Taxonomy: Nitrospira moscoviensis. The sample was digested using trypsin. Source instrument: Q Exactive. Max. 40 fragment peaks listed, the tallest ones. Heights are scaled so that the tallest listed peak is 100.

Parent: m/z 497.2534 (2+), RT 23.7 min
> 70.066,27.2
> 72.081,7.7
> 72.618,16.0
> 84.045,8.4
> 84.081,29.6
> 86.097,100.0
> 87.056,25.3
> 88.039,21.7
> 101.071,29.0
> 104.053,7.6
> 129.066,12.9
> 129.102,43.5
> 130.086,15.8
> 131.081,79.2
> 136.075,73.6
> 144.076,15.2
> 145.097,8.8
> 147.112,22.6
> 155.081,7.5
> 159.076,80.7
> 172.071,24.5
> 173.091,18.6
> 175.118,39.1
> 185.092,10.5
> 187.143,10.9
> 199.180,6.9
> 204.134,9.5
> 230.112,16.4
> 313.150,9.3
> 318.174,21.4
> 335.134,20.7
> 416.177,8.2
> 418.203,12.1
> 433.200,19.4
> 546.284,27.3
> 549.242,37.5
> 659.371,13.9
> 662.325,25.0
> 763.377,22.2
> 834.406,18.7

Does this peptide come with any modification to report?
The answer is no.

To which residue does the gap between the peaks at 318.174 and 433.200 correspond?
The distance between the peaks is 115.026, which fits the residue mass of aspartate (D), 115.027.

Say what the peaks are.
{"imm(L/I)": 86.10, "imm(Y)": 136.08, "y1-H2O": 129.10, "imm(K-NH3)": 84.08, "y5": 546.28, "a1": 87.06, "b2": 172.07, "y1": 147.11, "imm(D)": 88.04, "y3": 318.17, "b3": 335.13, "y4": 433.20, "y1-NH3": 130.09, "a2": 144.08, "y6": 659.37, "y2": 204.13, "y4-NH3": 416.18}

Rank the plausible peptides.
NGYIIDNGK (99%)
Likely co-fragmented peptide: SAATLMNER, charge 2, m/z 496.74; its peaks: b2 159.08, y1 175.12, b3 230.11, y3 418.20, y4 549.24, y5 662.33, y6 763.38, y7 834.41